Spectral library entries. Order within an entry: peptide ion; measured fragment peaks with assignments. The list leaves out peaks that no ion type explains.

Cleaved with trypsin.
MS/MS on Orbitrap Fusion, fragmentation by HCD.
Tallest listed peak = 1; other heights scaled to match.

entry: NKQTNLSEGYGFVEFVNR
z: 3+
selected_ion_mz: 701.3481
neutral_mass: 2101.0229
x: [173.129,175.119,177.102,183.113,193.097,201.123,205.097,216.098,219.149,221.092,228.135,229.118,243.146,247.143,272.135,274.103,289.162,371.203,376.188,388.231,535.299,569.270,586.295,646.330,664.341,699.377,763.409,786.410,910.477,954.463,955.450,967.498,972.472,1130.559,1187.582,1192.560,1316.624]
rel_int: [0.14,0.15,0.08,0.04,0.08,0.20,0.05,0.04,0.07,0.04,0.05,0.08,0.06,0.05,0.08,0.07,0.11,0.11,0.06,0.12,0.57,0.04,0.10,0.12,1.00,0.11,0.69,0.05,0.31,0.04,0.04,0.82,0.18,0.17,0.23,0.10,0.10]
ann: ["internal LS-CO","y1","b3-H2O^2","internal LS-H2O","internal GY-CO","internal LS","internal GF","internal TN","internal FV-CO","internal GY","internal NL","internal VE","b2","internal FV","y2-NH3","internal SEG","y2","b3","internal FVE","y3","y4","b5-NH3","b5","y5-H2O","y5","b6","y6","b7","y7","b9-H2O","b9-NH3","y8","b9","y9","y10","b11","y11"]
Certainty: firm

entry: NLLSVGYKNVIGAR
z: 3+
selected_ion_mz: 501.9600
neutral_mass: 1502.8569
x: [136.076,158.092,159.113,173.129,175.119,183.113,187.108,200.139,201.123,228.134,244.129,286.152,292.166,303.178,324.192,341.219,379.237,399.234,416.262,460.769,463.230,480.765,489.280,515.330,538.815,582.331,612.347,629.373,638.873,757.467,920.530,960.525,977.552,1076.618]
rel_int: [0.23,0.05,0.20,0.04,0.17,0.28,0.09,1.00,0.11,0.16,0.09,0.05,0.05,0.25,0.05,0.08,0.12,0.04,0.33,0.05,0.03,0.04,0.23,0.19,0.20,0.36,0.04,0.54,0.19,0.34,0.11,0.04,0.47,0.07]
ann: ["imm. Y","y1-NH3","internal SV-CO","internal LS-CO","y1","internal LS-H2O","internal SV","a2","internal LS","b2","internal SVG","y3-NH3","internal YK","y3","b3-NH3","b3","y7^2","y4-NH3","y4","y8^2","internal GYKN","y9-NH3^2","y9^2","y5","y10^2","y11^2","y6-NH3","y6","y12^2","y7","y8","y9-NH3","y9","y10"]
Certainty: firm

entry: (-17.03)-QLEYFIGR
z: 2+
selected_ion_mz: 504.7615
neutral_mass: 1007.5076
x: [102.055,120.081,136.076,158.092,175.119,197.128,215.114,225.123,232.141,265.119,283.144,293.114,311.139,326.171,328.198,345.224,354.166,492.293,655.356,766.384,784.401]
rel_int: [0.28,0.19,1.00,0.13,0.20,0.62,0.17,0.25,0.85,0.04,0.14,0.09,0.09,0.06,0.08,0.57,0.30,0.86,0.43,0.07,0.06]
ann: ["imm. E","imm. F","imm. Y","y1-NH3","y1","a2","y2-NH3","b2","y2","internal EY-CO","internal YF-CO","internal EY","internal YF","a3","y3-NH3","y3","b3","y4","y5","y6-H2O","y6"]
Certainty: firm

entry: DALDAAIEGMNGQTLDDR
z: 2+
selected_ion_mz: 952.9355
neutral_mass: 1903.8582
x: [175.119,187.071,258.109,282.145,290.146,300.156,397.172,405.172,415.181,468.209,539.247,557.257,619.306,804.384,918.424,1049.470,1106.488,1235.531,1348.612,1419.651]
rel_int: [0.32,0.17,0.31,0.12,0.46,0.13,0.19,0.16,0.16,0.29,0.25,0.29,0.17,0.25,0.21,0.17,0.94,1.00,0.78,0.31]
ann: ["y1","b2","internal DAA","b3-H2O","y2","b3","b4-H2O","y3","b4","b5-H2O","b6-H2O","b6","y5","y7","y8","y9","y10","y11","y12","y13"]
Certainty: firm

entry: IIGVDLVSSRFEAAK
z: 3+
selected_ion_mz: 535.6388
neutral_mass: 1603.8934
x: [143.118,147.113,157.097,171.113,185.165,199.181,200.139,201.123,213.160,218.150,227.176,229.119,272.124,284.197,289.187,328.187,385.208,497.770,554.312,565.299,611.826,661.359,661.861,689.870,746.413,808.432,877.453,878.442,895.464,976.519,977.512,994.532,1107.615,1204.633,1222.642]
rel_int: [0.17,0.23,0.14,0.11,0.13,1.00,0.04,0.14,0.06,0.16,0.17,0.07,0.55,0.21,0.12,0.05,0.22,0.08,0.20,0.03,0.21,0.04,0.05,0.64,0.13,0.10,0.06,0.08,0.70,0.04,0.05,0.46,0.14,0.10,0.23]
ann: ["internal IG-CO","y1","internal GV","internal IG","internal LV-CO","a2","y2-H2O","y2-NH3","internal LV","y2","b2","internal DL","internal GVD","b3","y3","internal VDL","internal IGVD","y9^2","y10^2","y5","y11^2","y12^2","y12^2 M+1","y13^2","y14^2","y7","y8-H2O","y8-NH3","y8","y9-H2O","y9-NH3","y9","y10","y11-H2O","y11"]
Certainty: firm

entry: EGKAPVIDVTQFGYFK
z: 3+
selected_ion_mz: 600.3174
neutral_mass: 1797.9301
x: [147.113,159.076,169.097,169.134,183.113,187.108,197.129,201.124,215.103,229.119,230.114,268.165,276.171,283.144,294.182,297.156,298.141,311.139,315.167,316.150,328.188,333.157,368.160,368.193,386.203,396.261,396.716,425.240,434.203,457.244,465.246,483.257,514.266,554.333,564.315,582.325,661.335,677.397,695.407,772.367,789.394,792.424,810.435,890.441,989.507,1104.535]
rel_int: [0.26,0.08,0.07,0.14,0.06,0.26,0.14,0.13,0.10,0.30,0.22,0.08,0.08,0.20,0.51,0.08,0.09,0.13,0.11,0.07,0.07,0.07,0.20,0.42,0.35,0.06,0.07,0.33,0.06,0.15,0.09,0.06,0.50,0.07,1.00,0.47,0.84,0.11,0.13,0.29,0.30,0.28,0.61,0.78,0.13,0.38]
ann: ["y1","a2","internal AP","internal PV-CO","internal VT-H2O","internal DV-CO","internal PV","internal VT","internal DV","internal ID","internal TQ","internal APV","y2-H2O","internal YF-CO","y2","b3-H2O","b3-NH3","internal YF","b3","internal DVT","internal VID","internal QFG","internal FGY","b4-H2O","b4","internal KAPV","b8-H2O^2","internal PVID","internal TQFG","y3","b5-H2O","b5","y4","a6","b6-H2O","b6","y5","b7-H2O","b7","y6-NH3","y6","b8-H2O","b8","y7","y8","y9"]
Certainty: firm